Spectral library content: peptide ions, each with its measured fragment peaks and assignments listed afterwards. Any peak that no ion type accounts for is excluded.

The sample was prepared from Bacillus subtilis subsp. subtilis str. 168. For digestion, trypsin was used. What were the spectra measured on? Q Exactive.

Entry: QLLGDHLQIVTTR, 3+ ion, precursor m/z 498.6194
101.072 11 a1
110.072 78 imm H
158.093 8 y1-NH3
175.120 29 y1
214.155 47 a2
223.155 7 int HL-CO
224.140 19 b2-H2O
225.123 8 b2-NH3
242.150 17 b2
251.151 11 int HL
253.093 10 int DH
276.168 11 y2
310.115 31 int GDH
323.670 19 b6-H2O 2+
377.214 59 y3
423.199 22 int LGDH
444.239 10 b8-H2O 2+
476.283 65 y4
484.291 8 y8 2+
509.276 36 b5-H2O
570.319 20 y10 2+
589.366 58 y5
646.326 31 b6-H2O
664.346 12 b6
700.400 11 y6-NH3
717.427 100 y6
760.398 10 b7-NH3
777.416 11 b7
830.510 53 y7
888.460 8 b8-NH3
1252.706 22 y11
Posterior probability: 99%